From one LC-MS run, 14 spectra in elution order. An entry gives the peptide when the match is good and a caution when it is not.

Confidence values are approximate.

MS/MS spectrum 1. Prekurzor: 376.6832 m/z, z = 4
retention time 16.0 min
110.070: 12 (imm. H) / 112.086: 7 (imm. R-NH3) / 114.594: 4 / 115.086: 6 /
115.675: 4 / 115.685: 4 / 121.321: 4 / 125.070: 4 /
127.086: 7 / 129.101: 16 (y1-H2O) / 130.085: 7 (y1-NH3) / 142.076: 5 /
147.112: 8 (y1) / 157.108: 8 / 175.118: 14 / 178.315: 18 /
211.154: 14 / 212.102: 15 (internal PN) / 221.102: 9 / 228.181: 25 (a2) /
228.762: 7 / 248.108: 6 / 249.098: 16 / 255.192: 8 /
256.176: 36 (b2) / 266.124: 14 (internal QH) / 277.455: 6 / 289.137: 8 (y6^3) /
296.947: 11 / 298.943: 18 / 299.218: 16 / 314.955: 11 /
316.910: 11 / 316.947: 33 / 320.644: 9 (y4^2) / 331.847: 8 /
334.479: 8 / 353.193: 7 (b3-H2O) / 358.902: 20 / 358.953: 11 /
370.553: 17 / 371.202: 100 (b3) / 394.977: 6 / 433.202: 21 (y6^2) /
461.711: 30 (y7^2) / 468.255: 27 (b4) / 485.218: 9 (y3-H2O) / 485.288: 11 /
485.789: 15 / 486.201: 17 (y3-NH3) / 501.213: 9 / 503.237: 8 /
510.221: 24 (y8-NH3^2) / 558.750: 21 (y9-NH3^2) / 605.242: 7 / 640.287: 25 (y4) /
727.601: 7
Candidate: RVDPNGPQHQC[Nethylmaleimide]K
Reliability: very high
Modified residues: N-ethylmaleimide on C11
Residues whose order the peaks leave open: R1-V2, P7-Q8, H9-C11

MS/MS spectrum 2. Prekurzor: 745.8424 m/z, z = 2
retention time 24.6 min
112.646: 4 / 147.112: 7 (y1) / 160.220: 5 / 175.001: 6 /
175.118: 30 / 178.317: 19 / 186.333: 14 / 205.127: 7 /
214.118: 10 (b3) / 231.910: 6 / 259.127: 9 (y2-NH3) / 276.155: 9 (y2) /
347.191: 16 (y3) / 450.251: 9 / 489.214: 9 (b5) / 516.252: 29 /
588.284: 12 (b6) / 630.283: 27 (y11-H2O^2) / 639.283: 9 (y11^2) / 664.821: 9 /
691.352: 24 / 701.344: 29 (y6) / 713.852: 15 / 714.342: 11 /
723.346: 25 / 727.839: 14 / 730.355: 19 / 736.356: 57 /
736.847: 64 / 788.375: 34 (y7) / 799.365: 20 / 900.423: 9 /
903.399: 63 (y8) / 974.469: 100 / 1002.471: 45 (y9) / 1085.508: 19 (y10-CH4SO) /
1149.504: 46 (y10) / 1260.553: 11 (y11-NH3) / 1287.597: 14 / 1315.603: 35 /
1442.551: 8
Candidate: GGVQM[Oxidation]VDSPEQAEK
Reliability: very high
Modified residues: oxidation on M5
Residues whose order the peaks leave open: G1-V3, P9-Q11

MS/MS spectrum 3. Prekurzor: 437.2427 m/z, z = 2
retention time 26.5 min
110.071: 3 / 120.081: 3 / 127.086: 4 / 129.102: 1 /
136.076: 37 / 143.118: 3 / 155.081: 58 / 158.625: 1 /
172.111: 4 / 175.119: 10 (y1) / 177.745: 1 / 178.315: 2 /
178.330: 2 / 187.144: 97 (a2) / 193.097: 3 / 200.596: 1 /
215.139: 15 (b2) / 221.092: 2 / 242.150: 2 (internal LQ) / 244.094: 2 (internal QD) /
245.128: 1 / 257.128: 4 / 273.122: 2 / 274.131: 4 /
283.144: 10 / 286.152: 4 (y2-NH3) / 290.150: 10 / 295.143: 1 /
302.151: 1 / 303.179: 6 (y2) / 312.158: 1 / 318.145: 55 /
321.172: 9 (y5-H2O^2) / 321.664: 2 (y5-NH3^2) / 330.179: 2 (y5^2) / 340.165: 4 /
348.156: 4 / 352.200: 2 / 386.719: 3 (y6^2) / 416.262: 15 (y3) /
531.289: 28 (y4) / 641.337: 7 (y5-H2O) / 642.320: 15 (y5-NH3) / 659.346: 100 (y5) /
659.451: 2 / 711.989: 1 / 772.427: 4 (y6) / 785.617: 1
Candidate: TLQDLQR
Reliability: very high
Modified residues: none
Residues whose order the peaks leave open: none

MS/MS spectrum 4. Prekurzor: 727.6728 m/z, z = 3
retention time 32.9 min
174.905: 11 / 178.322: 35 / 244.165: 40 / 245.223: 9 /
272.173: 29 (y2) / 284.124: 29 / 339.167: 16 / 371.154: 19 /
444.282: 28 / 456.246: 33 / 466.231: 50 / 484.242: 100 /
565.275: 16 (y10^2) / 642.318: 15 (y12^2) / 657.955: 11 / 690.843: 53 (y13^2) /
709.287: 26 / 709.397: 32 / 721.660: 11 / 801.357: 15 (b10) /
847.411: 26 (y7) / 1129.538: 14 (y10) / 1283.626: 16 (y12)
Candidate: ASGSAQGGQGPPGPGQGNFEQPR
Reliability: low

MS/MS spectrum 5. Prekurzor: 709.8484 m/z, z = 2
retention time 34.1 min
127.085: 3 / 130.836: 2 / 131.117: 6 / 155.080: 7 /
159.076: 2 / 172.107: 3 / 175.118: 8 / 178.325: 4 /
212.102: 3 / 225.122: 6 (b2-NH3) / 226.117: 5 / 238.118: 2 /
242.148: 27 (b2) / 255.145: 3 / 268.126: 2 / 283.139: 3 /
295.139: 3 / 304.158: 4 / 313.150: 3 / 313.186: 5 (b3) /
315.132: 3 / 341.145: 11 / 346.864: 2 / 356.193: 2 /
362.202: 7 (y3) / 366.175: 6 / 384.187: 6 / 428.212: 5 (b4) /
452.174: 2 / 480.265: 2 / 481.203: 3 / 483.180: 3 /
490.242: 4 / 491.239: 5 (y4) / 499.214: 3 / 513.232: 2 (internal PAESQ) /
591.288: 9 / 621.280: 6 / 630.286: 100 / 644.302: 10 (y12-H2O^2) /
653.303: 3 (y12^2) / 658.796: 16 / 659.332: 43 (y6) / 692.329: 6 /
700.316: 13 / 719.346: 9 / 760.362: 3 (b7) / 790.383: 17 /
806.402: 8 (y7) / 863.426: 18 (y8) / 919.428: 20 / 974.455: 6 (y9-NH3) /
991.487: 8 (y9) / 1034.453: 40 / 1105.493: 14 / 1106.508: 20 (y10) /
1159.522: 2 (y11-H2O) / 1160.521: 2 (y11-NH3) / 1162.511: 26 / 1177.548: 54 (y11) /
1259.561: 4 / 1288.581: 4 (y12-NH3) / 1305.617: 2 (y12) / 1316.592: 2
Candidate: IQADQGFPAESQK
Reliability: very high
Modified residues: none
Residues whose order the peaks leave open: P8-A9, S11-K13
Likely also present: TGPGADEAQTWER [z=2] - 159.076 b2 | 175.118 y1 | 304.158 y2 | 313.150 b4 | 384.187 b5 | 490.242 y3 | 499.214 b6 | 591.288 y4 | 719.346 y5 | 790.383 y6 | 919.428 y7 | 1034.453 y8 | 1105.493 y9 | 1162.511 y10 | 1259.561 y11

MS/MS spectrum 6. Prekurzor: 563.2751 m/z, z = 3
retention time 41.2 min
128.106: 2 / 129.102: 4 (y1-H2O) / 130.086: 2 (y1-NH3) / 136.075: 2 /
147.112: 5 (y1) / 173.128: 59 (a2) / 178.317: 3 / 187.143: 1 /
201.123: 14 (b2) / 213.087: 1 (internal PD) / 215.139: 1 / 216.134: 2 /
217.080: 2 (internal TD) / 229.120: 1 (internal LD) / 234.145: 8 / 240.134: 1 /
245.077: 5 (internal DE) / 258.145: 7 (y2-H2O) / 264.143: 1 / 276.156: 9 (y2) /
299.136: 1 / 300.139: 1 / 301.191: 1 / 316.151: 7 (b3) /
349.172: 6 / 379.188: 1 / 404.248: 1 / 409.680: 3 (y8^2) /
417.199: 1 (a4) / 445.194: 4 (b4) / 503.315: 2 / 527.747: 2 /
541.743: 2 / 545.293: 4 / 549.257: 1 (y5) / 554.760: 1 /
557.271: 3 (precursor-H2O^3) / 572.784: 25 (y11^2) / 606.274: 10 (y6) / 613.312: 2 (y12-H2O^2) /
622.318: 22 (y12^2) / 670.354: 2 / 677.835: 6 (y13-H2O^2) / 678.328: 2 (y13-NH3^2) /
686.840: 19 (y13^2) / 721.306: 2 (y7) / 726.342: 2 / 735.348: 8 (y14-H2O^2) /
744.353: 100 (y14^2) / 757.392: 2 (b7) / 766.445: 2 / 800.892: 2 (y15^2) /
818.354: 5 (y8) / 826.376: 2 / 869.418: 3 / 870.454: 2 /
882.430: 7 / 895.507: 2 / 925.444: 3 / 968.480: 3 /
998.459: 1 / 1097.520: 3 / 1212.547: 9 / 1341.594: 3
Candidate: SLDEVGRLPDGGTDEK
Reliability: very high
Modified residues: none
Residues whose order the peaks leave open: G6-R7, G12-D14

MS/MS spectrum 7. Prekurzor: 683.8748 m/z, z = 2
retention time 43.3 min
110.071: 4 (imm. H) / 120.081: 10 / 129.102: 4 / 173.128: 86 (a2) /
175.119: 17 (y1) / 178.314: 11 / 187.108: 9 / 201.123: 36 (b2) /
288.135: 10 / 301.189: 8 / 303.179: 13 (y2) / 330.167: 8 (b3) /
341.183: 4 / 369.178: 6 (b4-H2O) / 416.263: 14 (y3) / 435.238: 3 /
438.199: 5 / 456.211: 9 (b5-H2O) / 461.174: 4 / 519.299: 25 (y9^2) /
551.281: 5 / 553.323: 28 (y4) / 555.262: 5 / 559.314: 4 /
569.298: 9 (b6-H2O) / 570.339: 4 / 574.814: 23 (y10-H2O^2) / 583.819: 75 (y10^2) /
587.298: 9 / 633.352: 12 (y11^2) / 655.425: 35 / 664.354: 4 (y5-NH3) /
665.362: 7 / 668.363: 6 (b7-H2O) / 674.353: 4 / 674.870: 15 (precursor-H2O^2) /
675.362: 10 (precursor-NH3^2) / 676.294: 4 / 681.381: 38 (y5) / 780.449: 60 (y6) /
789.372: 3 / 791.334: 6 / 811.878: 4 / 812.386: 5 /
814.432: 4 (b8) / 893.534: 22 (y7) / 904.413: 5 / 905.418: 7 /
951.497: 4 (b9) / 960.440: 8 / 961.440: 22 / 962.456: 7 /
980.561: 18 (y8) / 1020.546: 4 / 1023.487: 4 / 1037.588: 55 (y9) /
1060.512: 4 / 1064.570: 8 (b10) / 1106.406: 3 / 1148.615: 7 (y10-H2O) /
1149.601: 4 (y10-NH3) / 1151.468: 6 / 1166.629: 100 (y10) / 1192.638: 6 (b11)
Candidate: TVEGSIVQHLQR
Reliability: very high
Modified residues: none
Residues whose order the peaks leave open: none

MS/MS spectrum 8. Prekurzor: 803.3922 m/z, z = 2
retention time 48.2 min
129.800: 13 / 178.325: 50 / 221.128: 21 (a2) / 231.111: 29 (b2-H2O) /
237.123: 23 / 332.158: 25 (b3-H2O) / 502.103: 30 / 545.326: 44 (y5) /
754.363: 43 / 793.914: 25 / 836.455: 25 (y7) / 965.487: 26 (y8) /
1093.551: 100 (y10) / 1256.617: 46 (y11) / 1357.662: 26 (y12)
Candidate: FTTYGAEYQPSTLK
Reliability: high
Modified residues: none
Residues whose order the peaks leave open: F1-T2, G5-A6, Y8-Q9, P10-K14

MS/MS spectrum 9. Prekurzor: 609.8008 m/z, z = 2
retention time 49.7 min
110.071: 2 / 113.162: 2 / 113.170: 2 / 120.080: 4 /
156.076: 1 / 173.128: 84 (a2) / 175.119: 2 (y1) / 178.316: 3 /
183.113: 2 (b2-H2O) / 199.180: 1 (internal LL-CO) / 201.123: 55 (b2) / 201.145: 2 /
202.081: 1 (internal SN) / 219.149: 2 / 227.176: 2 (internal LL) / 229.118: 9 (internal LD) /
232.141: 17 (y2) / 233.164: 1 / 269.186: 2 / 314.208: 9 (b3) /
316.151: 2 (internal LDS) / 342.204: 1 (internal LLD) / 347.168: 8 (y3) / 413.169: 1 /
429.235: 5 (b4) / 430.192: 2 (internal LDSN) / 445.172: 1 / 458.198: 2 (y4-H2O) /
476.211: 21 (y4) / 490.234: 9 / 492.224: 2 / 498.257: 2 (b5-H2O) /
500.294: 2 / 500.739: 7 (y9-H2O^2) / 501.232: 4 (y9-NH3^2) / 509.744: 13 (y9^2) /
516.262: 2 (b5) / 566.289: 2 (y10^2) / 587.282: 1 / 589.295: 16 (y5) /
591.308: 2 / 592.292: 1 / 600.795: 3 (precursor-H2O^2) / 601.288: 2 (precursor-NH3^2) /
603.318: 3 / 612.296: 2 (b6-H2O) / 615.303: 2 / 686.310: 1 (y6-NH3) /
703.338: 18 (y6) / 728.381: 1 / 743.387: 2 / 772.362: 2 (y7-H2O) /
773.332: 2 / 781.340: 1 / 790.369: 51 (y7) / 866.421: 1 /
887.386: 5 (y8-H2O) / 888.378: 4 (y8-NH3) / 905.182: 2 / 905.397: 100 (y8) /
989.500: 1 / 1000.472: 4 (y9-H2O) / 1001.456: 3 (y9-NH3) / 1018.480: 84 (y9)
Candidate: SLLDSNLEDGR
Reliability: very high
Modified residues: none
Residues whose order the peaks leave open: none

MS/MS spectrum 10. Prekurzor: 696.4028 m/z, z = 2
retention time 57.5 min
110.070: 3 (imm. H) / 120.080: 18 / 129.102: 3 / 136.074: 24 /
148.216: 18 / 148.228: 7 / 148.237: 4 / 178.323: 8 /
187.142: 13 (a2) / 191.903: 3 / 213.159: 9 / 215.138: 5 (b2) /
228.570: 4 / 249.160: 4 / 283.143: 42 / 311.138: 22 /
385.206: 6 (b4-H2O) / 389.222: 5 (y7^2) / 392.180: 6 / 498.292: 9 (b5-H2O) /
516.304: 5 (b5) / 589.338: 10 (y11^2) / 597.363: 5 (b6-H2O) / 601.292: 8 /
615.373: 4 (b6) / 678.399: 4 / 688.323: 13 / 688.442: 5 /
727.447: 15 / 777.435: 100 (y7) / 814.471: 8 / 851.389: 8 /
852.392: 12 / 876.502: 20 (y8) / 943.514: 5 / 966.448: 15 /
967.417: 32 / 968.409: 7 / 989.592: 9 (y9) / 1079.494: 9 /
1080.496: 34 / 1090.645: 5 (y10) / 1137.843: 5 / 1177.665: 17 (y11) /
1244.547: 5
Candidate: TLSTLVPHLSPAR
Reliability: high
Modified residues: none
Residues whose order the peaks leave open: T1-L2, P7-R13
Likely also present: FYIDYSGPANDK [z=2] - 311.138 b2 | 601.292 y6 | 688.323 y7 | 851.389 y8 | 1079.494 y10

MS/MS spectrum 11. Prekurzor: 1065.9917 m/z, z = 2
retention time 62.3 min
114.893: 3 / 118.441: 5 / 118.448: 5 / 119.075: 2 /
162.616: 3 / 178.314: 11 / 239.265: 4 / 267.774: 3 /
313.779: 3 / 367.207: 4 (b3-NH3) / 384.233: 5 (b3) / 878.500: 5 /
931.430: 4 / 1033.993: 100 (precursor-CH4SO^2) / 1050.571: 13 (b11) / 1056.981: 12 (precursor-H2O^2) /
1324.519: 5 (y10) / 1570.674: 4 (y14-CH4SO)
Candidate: LNRLPAAAAGDMC[Nethylmaleimide]M[Oxidation]C[Nethylmaleimide]TVK
Reliability: very low
Also possible: LNRLPAAAAGDM[Oxidation]C[Nethylmaleimide]MC[Nethylmaleimide]TVK, very low

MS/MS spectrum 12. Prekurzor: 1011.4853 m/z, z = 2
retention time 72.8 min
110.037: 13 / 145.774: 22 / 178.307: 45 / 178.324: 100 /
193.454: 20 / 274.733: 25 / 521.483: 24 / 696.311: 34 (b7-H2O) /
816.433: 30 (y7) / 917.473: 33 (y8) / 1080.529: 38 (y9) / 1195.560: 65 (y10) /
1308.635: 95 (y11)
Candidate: ELGADEVIDYTAEDVVQR
Reliability: high
Modified residues: none
Residues whose order the peaks leave open: E1-V7, A12-R18

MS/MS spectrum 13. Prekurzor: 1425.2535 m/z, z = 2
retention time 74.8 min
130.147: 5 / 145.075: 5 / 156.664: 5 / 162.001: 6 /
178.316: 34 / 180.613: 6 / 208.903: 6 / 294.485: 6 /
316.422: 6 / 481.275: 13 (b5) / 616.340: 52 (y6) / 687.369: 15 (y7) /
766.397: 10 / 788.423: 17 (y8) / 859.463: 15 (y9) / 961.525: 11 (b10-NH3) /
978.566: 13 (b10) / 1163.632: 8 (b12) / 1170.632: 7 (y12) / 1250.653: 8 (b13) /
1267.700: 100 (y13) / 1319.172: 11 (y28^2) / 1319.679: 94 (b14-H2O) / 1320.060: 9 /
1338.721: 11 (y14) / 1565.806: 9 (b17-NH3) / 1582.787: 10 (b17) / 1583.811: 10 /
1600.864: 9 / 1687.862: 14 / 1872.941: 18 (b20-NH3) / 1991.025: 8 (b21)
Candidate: VLPNGLVDAVNASSSSAPPLTATAPSGVTR
Reliability: high
Modified residues: none
Residues whose order the peaks leave open: V1-L2, P3-G5, L6-V10, N11-A12, P19-T21, P25-R30

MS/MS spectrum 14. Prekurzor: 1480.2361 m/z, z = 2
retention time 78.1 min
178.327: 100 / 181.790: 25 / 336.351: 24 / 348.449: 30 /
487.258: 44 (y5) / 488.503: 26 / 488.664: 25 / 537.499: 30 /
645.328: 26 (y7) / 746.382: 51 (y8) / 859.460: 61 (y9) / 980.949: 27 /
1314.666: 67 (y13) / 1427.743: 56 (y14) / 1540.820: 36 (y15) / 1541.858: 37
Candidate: VGGTIDDTELM[Oxidation]DGVLLNQNVITSAGGPTR
Reliability: high
Modified residues: oxidation on M11
Residues whose order the peaks leave open: V1-V14, N17-V20, S23-A24, G25-R29

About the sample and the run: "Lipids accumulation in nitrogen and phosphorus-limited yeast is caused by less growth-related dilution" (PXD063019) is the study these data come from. The study's record names Yarrowia lipolytica and Rhodotorula toruloides. The protease here was trypsin. The spectra were recorded with HCD fragmentation.